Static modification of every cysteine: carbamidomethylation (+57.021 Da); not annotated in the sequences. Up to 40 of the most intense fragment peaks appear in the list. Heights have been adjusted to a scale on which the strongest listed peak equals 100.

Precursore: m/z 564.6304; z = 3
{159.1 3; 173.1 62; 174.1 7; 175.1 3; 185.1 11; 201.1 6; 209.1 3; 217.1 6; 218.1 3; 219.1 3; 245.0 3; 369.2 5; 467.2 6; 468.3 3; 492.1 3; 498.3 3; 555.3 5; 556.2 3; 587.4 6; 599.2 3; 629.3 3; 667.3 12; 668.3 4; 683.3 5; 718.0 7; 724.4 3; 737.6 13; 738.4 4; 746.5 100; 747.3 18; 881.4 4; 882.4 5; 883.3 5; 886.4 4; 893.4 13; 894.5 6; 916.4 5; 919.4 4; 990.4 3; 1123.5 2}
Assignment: SIGTCNR[Label:13C(6)15N(4)]PLGAGEALR[Label:13C(6)15N(4)] [0.99]
Theoretical neutral mass: 1690.8688 Da
Mass error: +0.4 ppm
Share of listed intensity explained: 69%
Backbone bonds with an ion: 10 of 15
Order not fixed by the main ion series: S1-I2, N6-R7, P8-L9, G10-A11, A14-L15
Explained peaks:
mz,ion
746.5,y14^2
173.1,a2
737.6,y14-H2O^2
893.4,y9
667.3,y12^2
185.1,y1
718.0,y13^2
894.5,y9 13C
201.1,b2
587.4,y11^2
683.3,y7
369.2,y3
555.3,y5
498.3,y4

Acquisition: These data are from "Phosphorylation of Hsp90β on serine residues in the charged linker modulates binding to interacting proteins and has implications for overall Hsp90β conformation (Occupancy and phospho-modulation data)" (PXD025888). Taxonomy: Homo sapiens. Spectra from Orbitrap Fusion. MS2 resolution: low (0.5 m/z tolerance).